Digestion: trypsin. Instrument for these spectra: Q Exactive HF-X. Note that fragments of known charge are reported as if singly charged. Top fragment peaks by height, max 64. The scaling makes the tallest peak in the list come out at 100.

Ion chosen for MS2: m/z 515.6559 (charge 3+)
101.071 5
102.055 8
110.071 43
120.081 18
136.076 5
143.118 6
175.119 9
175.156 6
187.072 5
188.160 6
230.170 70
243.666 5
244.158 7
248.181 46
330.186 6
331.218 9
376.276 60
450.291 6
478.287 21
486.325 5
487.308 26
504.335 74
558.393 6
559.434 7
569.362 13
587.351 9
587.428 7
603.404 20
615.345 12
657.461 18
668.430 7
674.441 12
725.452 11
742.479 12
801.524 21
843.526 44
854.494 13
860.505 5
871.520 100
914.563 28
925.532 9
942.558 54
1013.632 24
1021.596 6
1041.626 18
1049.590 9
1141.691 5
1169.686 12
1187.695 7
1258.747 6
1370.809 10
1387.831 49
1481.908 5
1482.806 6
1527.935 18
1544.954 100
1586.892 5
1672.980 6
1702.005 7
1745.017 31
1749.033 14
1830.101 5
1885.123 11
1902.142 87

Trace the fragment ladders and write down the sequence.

From precursor m/z 515.6559 and charge 3+, the neutral mass comes to 1543.946 Da.

y ladder as read from the C-terminus, with water plus a proton (19.018) as the base:
y1 376.276: +357.258 = K(+229.16)
y2 504.335: +128.059 = Q
y3 603.404: +99.069 = V
y4 674.441: +71.037 = A
y 860.505: +186.064 = a gap that may be W, or A + D, or E + G (this step gives no order)
Last y ion to MH+: 684.45 = an open gap

Series: b; read from: N-terminus; start: a proton (1.007):
b 742.479: +741.472 = an open gap
b 871.520: +129.041 = E
b 942.558: +71.038 = A
b 1041.626: +99.068 = V
b 1169.686: +128.060 = Q
What is left from the last b ion to MH+ less water: 357.26 = K(+229.16)

Between the cleavages of b 742.479 and y 860.505, by the precursor mass: 57.02 = G

Putting the steps together: [gap 684.45]GEAVQK[+229.1629]. This is not a full sequence.

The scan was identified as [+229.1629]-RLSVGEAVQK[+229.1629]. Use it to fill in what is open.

[+229.1629]-RLSV weighs 684.449, for the gap of 684.45.
Peptide mass: 1543.945 Da (calculated).

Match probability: 0.99
Annotation: prec at 1544.954, b6 at 871.520, y2 at 504.335, whole tag at 230.170, y1 at 376.276, b7 at 942.558, a6 at 843.526, a7 at 914.563, y2-NH3 at 487.308, a8 at 1013.632, y3 at 603.404, b8 at 1041.626, b3-NH3 at 569.362, b6-NH3 at 854.494, y4 at 674.441, b9 at 1169.686, b5 at 742.479, b5-NH3 at 725.452, b7-NH3 at 925.532, E immonium at 102.055, b4-NH3 at 668.430, y2-NH3^2+ at 244.158, a3 at 558.393, Q immonium at 101.071, a9 at 1141.691, y6 at 860.505, y2-H2O at 486.325